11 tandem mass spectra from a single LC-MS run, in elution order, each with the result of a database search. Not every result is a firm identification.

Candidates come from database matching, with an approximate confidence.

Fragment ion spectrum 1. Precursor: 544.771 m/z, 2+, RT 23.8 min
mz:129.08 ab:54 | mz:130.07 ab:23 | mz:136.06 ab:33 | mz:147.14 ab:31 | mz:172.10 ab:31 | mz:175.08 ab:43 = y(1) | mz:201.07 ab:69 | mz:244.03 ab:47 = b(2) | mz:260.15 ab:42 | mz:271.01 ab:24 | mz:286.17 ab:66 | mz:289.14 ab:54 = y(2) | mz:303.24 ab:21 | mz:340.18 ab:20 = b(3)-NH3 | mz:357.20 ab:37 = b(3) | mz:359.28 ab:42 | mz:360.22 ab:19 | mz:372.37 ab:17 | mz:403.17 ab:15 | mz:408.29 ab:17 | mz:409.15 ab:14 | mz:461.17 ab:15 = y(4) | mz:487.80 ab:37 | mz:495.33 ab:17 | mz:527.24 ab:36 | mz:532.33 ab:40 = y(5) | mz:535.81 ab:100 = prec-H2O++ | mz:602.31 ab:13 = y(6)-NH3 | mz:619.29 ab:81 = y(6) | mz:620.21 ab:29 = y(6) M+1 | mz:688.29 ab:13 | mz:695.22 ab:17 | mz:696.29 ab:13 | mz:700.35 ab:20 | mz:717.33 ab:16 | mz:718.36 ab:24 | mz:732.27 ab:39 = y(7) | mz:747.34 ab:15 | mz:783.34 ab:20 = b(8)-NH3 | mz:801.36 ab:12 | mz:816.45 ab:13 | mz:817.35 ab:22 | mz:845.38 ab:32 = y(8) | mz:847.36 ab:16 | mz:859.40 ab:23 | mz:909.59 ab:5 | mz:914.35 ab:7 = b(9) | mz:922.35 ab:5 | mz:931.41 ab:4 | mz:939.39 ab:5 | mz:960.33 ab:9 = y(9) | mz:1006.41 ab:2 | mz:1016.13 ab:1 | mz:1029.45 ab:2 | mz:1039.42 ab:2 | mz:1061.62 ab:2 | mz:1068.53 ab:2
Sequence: QDLLSAGDNR (confidence 0.99)
Bonds covered: 8 of 9
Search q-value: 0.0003
Stretches of unproven order: G7-D8

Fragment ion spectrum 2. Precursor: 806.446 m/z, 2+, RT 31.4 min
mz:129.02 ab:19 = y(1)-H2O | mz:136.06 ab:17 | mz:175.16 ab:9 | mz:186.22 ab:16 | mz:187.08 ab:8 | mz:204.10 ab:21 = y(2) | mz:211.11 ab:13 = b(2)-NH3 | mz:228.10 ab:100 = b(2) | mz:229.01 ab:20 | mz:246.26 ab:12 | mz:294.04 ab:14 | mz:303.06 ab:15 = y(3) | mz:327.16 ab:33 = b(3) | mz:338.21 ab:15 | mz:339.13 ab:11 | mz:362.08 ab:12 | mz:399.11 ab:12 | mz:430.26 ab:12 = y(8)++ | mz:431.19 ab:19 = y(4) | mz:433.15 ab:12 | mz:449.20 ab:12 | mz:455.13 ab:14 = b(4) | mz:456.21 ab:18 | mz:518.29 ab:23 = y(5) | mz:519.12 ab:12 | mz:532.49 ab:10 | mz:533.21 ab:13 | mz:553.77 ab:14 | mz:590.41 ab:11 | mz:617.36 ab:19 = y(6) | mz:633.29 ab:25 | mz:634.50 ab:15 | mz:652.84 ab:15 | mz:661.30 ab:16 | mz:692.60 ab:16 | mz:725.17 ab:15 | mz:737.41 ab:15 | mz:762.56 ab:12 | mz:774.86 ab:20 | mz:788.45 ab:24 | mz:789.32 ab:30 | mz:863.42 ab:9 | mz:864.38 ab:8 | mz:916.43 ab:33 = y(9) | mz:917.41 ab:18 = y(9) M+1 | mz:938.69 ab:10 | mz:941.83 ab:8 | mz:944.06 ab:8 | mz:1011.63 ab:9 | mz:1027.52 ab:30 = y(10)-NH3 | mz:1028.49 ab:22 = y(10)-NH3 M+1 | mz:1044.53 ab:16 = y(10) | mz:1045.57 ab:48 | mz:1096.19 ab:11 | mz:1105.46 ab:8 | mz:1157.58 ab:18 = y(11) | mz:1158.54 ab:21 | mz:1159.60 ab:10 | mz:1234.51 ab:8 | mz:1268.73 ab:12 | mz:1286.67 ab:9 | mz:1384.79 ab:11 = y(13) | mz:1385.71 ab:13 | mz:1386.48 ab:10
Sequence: VQVQIQGNQVSQVGK (confidence 0.99)
Bonds covered: 11 of 14
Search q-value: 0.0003
Stretches of unproven order: V1-Q2, N8-Q9, G14-K15

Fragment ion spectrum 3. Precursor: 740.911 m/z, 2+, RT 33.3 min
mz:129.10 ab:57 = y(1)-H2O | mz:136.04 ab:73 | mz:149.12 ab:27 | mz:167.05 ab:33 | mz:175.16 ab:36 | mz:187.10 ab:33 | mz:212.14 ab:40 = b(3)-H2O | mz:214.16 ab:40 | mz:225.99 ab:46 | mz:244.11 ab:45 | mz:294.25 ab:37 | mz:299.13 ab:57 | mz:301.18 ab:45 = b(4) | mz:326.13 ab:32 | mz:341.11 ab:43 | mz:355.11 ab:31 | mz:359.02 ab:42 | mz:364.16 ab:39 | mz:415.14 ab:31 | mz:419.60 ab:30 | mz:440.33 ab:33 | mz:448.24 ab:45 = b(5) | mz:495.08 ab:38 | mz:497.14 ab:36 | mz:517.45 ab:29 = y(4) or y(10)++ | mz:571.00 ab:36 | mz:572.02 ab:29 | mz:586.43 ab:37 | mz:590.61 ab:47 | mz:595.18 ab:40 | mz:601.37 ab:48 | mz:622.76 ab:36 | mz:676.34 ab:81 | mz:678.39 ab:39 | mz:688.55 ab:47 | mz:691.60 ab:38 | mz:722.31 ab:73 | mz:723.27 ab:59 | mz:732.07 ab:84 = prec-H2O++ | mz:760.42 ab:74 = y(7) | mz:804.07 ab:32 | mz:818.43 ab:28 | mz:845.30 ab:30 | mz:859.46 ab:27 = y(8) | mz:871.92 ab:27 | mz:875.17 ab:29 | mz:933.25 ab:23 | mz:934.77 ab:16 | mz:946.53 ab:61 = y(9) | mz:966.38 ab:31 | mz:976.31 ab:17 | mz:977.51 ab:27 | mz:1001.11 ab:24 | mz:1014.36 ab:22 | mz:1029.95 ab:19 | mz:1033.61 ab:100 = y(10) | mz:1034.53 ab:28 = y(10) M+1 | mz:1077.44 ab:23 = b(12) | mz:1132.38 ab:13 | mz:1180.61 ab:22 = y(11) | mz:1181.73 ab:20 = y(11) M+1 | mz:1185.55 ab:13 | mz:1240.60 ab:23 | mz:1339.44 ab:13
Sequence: ASAAFSSVGSVITRK (confidence 0.99)
Bonds covered: 6 of 14
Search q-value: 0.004
Stretches of unproven order: A1-A4, G9-I12, T13-K15

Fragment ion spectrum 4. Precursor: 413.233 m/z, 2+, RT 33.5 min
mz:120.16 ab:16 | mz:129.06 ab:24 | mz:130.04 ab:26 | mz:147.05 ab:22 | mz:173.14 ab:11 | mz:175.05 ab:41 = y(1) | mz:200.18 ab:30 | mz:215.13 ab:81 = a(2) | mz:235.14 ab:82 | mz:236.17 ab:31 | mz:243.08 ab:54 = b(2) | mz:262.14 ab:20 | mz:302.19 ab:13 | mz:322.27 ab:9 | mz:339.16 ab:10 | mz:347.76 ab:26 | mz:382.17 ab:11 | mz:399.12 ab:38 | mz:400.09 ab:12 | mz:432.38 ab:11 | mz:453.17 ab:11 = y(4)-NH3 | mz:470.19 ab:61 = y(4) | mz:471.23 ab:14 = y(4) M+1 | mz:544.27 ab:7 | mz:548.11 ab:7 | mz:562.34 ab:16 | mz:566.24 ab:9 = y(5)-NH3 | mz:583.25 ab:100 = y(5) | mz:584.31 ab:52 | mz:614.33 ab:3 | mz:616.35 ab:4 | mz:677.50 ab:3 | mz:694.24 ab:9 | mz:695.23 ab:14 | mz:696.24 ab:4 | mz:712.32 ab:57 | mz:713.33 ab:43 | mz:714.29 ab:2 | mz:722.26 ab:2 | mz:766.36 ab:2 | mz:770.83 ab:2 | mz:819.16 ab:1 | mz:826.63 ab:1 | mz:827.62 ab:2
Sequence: ELLGHTR (confidence 0.25); alternatively QLNPPTR (confidence 0.15); alternatively anything else (confidence 0.60)
The evidence is split between these peptides.

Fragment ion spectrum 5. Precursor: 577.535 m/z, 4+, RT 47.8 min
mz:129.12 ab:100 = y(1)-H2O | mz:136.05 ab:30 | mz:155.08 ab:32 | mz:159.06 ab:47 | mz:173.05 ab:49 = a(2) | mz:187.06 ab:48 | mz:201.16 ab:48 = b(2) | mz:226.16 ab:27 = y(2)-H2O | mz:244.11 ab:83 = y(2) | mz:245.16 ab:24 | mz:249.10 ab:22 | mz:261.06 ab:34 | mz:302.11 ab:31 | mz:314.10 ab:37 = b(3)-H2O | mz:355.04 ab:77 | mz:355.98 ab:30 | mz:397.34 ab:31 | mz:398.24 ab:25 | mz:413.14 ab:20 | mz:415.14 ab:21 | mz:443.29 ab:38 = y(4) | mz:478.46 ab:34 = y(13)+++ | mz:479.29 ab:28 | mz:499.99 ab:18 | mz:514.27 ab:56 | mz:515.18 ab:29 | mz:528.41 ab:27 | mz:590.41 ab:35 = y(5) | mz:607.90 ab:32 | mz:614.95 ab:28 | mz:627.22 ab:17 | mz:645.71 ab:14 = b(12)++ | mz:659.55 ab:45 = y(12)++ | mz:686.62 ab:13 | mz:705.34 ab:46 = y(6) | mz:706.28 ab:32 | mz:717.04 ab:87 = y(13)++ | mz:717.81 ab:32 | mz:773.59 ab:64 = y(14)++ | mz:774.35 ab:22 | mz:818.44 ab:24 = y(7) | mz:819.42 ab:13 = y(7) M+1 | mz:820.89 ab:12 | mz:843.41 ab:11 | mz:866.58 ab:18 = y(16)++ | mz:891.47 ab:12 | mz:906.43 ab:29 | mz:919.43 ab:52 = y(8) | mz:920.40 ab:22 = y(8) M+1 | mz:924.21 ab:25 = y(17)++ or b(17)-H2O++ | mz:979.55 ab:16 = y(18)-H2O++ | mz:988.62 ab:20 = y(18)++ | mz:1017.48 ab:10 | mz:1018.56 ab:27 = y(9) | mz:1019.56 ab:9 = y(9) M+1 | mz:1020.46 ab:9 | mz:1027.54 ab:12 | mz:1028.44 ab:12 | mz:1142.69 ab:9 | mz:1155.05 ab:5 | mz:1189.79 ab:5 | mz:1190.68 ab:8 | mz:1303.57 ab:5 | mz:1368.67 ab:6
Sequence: EAMEDGEIDGNKVTLDFAKPK (confidence 0.99)
Bonds covered: 13 of 20
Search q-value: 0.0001
Stretches of unproven order: E1-A2, E4-D5, G6-E7, G10-K12, A18-K19, P20-K21

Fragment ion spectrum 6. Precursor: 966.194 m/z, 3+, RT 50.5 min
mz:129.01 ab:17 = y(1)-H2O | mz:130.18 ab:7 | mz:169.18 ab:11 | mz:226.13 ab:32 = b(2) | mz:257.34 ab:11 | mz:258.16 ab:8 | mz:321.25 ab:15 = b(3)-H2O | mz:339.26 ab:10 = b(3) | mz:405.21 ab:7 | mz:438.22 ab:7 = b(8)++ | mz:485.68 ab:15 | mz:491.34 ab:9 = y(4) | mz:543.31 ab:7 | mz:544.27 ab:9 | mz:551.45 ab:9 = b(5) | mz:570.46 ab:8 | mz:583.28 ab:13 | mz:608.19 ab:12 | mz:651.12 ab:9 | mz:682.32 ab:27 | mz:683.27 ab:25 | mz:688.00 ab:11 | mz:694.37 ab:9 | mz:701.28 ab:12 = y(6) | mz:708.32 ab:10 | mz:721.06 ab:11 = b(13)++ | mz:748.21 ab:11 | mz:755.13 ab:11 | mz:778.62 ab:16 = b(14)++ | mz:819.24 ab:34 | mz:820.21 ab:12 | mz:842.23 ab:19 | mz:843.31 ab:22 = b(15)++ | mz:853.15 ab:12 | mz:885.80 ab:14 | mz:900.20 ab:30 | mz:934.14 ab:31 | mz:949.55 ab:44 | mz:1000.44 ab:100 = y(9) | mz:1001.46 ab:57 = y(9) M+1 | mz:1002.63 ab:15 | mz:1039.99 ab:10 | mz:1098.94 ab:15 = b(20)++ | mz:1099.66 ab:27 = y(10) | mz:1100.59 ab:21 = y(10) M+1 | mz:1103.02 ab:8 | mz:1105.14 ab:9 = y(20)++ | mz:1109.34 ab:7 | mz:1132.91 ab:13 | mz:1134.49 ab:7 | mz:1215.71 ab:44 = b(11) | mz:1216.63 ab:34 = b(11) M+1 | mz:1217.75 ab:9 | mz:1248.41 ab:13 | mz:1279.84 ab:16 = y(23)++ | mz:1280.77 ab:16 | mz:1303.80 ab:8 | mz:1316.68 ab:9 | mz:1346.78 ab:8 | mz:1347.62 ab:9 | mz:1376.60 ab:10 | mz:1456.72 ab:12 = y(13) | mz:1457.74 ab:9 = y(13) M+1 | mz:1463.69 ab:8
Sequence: KPLPDHVSIVEPKDEIVPTTPISEQK (confidence 0.99)
Bonds covered: 13 of 25
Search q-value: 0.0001
Stretches of unproven order: K1-P2, P4-D5, V7-S8, I9-E11, P12-K13, P18-T20, P21-I22, S23-K26

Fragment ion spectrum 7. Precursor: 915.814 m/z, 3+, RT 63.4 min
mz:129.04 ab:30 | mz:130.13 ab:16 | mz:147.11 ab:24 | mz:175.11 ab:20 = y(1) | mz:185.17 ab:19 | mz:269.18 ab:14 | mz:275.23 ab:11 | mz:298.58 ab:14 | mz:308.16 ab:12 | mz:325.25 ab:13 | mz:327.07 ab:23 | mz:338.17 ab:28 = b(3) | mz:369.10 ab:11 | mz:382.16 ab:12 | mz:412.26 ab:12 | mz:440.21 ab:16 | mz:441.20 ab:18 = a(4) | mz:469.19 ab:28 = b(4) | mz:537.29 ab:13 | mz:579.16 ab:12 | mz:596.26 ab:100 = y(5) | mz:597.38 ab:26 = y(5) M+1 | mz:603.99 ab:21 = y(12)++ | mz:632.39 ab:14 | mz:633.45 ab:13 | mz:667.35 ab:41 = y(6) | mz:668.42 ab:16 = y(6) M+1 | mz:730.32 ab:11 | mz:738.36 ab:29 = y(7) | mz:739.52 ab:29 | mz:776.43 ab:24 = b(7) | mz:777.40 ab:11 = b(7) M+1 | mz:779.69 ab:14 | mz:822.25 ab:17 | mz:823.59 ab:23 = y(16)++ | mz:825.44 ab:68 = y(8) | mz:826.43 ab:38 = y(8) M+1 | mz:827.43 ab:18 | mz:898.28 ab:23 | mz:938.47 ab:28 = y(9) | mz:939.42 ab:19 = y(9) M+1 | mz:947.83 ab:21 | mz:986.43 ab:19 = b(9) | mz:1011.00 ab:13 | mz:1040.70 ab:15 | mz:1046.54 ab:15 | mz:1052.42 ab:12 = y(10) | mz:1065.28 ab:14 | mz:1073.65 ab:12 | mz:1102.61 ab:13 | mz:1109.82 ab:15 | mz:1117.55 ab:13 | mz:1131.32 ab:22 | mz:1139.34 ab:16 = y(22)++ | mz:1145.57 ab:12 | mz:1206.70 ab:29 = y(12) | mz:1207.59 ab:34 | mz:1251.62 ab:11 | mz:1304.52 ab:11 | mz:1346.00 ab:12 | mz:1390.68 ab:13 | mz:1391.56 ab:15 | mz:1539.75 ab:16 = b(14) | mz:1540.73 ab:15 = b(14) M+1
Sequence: LSHMPPLPLNPNNNPGNLSAAPPVQR (confidence 0.99)
Bonds covered: 13 of 25
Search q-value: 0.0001
Stretches of unproven order: L1-H3, P5-L7, P8-L9, P11-N14, P15-G16, P22-Q25

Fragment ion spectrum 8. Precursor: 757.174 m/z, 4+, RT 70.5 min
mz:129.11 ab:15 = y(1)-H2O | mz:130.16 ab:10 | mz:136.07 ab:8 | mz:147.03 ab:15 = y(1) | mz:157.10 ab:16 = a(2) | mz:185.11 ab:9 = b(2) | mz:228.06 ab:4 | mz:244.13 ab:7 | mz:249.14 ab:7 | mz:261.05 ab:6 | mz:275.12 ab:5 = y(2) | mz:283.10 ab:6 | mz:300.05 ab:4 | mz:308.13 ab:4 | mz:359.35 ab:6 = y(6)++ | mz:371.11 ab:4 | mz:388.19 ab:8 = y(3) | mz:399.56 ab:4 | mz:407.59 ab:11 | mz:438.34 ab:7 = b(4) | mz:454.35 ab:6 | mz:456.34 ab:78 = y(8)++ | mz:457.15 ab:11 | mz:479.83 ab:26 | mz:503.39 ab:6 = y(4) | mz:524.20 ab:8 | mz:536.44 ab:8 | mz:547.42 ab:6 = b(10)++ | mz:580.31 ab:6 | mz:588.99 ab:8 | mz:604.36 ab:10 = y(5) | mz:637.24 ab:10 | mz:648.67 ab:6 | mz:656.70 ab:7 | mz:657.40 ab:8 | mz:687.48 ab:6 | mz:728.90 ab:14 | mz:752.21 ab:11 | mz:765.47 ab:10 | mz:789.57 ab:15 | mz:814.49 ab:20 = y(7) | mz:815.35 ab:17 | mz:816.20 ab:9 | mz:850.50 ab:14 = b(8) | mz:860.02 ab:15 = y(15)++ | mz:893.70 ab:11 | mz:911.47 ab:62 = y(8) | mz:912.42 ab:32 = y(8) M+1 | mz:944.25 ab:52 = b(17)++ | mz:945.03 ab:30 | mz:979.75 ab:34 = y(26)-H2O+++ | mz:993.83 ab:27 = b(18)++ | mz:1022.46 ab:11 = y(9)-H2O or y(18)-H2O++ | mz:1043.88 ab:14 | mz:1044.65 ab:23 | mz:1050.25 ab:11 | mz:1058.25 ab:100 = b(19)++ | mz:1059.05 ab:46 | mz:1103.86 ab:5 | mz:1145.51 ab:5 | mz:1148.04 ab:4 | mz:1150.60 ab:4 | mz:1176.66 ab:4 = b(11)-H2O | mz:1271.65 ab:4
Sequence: ALPRPSEVNETILRPVNVEPPLTDLQK (confidence 0.99)
Bonds covered: 15 of 26
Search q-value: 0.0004
Stretches of unproven order: A1-L2, P3-R4, P5-V8, N9-E10, T11-I12, L13-N17

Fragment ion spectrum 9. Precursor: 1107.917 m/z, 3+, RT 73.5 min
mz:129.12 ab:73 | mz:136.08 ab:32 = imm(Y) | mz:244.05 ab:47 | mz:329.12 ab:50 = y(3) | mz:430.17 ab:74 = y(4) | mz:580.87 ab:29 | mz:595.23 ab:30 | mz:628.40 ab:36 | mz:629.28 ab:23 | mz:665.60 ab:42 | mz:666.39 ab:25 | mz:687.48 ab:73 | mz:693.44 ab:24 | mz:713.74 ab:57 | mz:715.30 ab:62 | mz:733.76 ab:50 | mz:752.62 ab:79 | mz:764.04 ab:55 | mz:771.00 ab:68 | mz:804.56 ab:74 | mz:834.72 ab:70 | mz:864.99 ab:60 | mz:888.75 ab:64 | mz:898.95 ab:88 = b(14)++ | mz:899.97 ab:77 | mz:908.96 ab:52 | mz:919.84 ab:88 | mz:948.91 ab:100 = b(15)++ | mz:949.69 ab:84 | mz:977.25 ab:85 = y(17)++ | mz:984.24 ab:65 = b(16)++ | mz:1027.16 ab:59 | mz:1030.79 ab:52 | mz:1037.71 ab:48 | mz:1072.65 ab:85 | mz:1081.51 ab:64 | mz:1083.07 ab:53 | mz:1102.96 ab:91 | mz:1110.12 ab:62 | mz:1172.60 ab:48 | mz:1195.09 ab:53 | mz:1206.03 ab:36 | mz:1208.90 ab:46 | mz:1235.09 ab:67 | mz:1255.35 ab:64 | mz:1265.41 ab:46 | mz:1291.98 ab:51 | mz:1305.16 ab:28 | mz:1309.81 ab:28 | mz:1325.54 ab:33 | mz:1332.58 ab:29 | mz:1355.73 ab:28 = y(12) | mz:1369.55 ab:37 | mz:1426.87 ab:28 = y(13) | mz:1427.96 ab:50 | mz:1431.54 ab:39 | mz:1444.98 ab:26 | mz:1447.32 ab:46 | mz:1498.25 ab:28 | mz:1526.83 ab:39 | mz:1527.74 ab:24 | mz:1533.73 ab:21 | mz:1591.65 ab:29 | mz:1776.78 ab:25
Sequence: LKEREEFLLPIYHQVAVQFADLHDTPGR (confidence 0.45); alternatively LKEREEFLIPIYHQVAVQFADLHDTPGR (confidence 0.45)
The sequence fits with Ile and with Leu.

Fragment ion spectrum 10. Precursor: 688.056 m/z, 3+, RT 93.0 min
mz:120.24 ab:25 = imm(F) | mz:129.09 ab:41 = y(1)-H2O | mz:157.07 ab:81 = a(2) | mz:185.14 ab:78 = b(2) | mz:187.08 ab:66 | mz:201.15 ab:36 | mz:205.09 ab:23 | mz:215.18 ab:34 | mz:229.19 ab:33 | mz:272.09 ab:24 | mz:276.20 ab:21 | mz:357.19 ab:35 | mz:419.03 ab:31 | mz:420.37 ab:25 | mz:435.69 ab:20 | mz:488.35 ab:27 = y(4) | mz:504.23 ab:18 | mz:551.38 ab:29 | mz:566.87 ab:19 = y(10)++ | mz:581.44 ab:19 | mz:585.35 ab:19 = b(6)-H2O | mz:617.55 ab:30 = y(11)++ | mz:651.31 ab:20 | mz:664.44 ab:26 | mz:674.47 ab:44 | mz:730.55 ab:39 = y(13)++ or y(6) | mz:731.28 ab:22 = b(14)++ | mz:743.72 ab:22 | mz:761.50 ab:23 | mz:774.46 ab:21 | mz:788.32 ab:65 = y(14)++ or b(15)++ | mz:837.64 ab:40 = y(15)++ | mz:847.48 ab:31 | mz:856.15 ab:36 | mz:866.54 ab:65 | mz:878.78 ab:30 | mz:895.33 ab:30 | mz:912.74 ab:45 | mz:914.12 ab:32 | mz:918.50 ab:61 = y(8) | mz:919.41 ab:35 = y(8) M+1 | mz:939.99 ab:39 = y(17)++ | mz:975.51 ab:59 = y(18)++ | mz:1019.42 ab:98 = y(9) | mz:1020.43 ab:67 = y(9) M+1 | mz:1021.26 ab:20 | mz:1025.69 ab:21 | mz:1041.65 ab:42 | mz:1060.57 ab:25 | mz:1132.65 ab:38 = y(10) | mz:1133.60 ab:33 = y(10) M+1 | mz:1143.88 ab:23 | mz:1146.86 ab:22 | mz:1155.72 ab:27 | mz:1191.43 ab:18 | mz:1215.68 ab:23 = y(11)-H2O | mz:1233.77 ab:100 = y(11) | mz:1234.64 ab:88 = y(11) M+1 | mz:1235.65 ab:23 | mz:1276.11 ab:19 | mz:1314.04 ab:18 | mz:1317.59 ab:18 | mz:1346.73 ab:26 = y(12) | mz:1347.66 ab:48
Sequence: IAFGVDLLTLTSTEIANRK (confidence 0.99)
Bonds covered: 10 of 18
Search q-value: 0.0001
Stretches of unproven order: F3-G4, V5-L7, S12-E14, A16-K19

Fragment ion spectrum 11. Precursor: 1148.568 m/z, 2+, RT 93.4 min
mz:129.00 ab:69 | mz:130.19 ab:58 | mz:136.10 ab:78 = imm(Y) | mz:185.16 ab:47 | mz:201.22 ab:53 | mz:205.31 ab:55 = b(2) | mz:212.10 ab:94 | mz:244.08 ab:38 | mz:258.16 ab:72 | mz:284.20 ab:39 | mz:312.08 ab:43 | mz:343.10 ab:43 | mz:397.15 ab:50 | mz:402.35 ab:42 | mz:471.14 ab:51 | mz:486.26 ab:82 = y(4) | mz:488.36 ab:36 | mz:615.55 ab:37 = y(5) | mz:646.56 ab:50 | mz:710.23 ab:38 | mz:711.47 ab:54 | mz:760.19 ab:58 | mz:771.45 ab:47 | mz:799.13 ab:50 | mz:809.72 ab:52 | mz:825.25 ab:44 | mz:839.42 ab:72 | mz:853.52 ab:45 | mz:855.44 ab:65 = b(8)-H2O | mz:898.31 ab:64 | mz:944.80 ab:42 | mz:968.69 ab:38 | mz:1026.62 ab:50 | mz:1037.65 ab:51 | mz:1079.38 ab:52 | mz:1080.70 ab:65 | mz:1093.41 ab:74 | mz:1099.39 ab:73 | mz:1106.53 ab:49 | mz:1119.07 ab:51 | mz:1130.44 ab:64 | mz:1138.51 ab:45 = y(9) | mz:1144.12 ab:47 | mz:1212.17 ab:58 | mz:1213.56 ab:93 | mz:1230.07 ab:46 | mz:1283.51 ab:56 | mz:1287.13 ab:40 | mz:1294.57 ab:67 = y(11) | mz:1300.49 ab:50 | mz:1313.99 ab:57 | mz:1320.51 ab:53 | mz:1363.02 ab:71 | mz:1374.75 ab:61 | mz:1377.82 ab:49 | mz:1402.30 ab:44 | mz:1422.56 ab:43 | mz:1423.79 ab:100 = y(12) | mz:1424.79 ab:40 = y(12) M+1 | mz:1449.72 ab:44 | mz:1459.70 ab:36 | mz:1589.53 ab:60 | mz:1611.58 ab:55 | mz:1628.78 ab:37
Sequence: GFVPNMQVEGVFYVNEPLEK (confidence 0.90)
Bonds covered: 6 of 19
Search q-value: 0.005
Stretches of unproven order: G1-F2, V3-V8, G10-V11, F12-N15, P17-K20

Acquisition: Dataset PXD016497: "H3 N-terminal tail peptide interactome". The sample under study is from Xenopus laevis. The sample: material: egg extract; extract: biotinylated H3.3 N-terminal tail peptide pull-down, streptavidin beads. Digested with trypsin. Mass spectrometer Orbitrap Fusion, fragmentation HCD. Fragment m/z values are accurate only to about 0.5.